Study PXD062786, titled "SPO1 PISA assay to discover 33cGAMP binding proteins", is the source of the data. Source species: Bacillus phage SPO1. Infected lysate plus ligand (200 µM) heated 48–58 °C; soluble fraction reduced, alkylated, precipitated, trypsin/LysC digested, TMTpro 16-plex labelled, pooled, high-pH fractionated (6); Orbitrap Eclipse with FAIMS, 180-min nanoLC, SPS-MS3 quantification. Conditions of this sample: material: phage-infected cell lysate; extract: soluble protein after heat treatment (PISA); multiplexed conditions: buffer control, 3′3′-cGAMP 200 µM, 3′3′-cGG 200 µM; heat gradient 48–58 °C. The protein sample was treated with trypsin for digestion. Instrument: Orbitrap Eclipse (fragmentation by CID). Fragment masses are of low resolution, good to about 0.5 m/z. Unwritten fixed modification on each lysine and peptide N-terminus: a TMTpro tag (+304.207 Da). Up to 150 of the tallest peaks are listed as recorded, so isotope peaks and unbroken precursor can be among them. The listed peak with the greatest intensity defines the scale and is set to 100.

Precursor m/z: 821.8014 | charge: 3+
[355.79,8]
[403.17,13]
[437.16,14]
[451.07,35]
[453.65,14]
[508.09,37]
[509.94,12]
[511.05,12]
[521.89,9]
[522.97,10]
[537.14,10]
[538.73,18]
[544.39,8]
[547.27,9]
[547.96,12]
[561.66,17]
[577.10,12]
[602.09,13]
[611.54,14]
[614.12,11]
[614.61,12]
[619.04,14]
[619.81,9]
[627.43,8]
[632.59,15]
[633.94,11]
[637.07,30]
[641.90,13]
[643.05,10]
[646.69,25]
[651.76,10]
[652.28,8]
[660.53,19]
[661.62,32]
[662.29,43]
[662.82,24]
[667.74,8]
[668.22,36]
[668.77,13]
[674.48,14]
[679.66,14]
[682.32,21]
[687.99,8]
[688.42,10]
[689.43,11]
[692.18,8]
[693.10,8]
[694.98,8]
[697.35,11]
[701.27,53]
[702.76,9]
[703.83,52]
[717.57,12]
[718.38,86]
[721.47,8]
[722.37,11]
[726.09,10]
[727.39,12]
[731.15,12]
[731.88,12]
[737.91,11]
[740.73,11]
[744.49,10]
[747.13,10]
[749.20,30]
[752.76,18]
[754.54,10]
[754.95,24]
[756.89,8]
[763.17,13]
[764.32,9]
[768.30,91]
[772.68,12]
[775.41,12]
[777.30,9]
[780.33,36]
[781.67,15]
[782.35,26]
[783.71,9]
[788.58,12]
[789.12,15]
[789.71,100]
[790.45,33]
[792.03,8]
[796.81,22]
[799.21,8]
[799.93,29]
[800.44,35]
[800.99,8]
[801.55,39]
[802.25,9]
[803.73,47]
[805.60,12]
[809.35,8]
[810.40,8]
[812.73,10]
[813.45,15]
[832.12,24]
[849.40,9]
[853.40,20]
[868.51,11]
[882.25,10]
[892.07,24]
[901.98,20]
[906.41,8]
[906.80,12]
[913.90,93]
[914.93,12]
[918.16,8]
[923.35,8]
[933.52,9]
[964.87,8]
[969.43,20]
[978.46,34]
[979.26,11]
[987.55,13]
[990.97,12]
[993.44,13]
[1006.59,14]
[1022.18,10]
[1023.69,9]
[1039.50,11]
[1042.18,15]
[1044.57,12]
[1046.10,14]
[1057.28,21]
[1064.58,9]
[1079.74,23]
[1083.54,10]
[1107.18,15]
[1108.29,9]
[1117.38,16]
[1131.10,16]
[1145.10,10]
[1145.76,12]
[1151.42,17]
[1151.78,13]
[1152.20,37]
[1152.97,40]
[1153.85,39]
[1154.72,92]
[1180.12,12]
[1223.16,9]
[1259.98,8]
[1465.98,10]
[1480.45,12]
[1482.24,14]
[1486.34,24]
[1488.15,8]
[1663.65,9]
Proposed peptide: KLELENAEQYEGK (confident, 99%)
Molecular formula: C91[13C]21H182N20[15N]6O34
Precursor mass error: -0.6 ppm
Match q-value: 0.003
Residues whose order the peaks leave open: K1-N6
Peak labels:
  451.07 y(1)
  508.09 y(2)
  637.07 y(3)
  668.22 b(6) 2+
  703.83 b(7) 2+
  768.30 b(8) 2+
  800.44 y(4)
  913.90 b(10) 2+
  978.46 b(11) 2+
  1057.28 y(6)
  1663.65 b(9)